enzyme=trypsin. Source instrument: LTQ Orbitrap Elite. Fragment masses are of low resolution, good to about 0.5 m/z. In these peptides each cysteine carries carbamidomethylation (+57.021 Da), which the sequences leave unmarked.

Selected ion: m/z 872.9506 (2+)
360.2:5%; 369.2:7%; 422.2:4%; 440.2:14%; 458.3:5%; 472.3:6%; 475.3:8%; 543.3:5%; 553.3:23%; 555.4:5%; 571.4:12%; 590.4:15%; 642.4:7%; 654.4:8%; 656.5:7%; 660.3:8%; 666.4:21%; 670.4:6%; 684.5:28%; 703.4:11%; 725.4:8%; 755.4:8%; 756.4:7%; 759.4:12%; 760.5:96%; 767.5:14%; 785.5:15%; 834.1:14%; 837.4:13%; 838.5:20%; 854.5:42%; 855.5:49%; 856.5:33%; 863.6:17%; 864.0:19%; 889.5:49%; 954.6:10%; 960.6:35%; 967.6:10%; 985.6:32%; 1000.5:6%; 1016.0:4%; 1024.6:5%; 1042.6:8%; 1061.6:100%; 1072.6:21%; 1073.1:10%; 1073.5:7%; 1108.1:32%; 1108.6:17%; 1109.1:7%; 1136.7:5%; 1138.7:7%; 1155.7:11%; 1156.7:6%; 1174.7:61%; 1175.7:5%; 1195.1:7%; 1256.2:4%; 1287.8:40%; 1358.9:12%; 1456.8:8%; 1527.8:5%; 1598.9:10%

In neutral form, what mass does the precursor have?
Neutral mass = 2 × (m/z − 1.00728) = 1743.887 Da.

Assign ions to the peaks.
360.2 [y4], 475.3 [y5], 590.4 [y6], 703.4 [y7], 760.5 [y8], 889.5 [y9], 960.6 [y10], 1061.6 [y11], 1174.7 [y12], 1287.8 [y13], 1358.9 [y14], 571.4 [b6], 684.5 [b7], 785.5 [b8], 985.6 [b10], 1042.6 [b11], 1155.7 [b12], 1456.8 [b15], 1527.8 [b16], 1598.9 [b17], 369.2 [b4-H2O], 440.2 [b5-H2O], 553.3 [b6-H2O], 666.4 [b7-H2O], 767.5 [b8-H2O], 838.5 [b9-H2O], 967.6 [b10-H2O], 1024.6 [b11-H2O], 1138.7 [b12-NH3], 543.3 [a6], 656.5 [a7], 864.0 [precursor-H2O^2], 1175.7 [y12+i]

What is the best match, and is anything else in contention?
ESGLALITAEGLDDAAAK, probability 99%

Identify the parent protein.
Succinate--CoA ligase [ADP-forming] subunit beta (sucC, A0A1E7YJI8), residues 363 to 380; the same sequence is also encoded elsewhere (other genes: 1).

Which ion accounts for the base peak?
That's y11 at m/z 1061.6, in other words the last 11 residues (TAEGLDDAAAK), charge 1+.